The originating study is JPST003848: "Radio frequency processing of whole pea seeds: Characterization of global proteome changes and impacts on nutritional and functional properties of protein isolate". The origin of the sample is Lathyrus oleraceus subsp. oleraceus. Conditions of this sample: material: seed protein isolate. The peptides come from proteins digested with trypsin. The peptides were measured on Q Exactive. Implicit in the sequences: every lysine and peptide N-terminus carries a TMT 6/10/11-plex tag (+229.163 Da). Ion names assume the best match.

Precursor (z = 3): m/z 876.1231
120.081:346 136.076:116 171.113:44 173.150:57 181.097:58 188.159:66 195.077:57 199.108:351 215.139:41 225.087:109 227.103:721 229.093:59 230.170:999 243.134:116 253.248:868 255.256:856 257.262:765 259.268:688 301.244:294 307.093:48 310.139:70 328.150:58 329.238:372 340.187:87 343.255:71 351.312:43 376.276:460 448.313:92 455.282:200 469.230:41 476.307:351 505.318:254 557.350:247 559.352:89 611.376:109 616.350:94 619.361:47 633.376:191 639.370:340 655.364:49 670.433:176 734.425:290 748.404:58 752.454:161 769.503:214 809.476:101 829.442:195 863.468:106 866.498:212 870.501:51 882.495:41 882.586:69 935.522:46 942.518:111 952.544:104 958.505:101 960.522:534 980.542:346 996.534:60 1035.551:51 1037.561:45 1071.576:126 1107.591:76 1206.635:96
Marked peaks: imm(F) 120.081 | imm(Y) 136.076 | intact tag 230.170 | y1 376.276 | b3 455.282 | y3 619.361 | y4 748.404 | b6 829.442 | b7 942.518 | b8 1071.576
Putative peptide: GPAPYNLEVPTYSFLEENK (0.50) / other (0.50)
Measured neutral mass: 2625.347 Da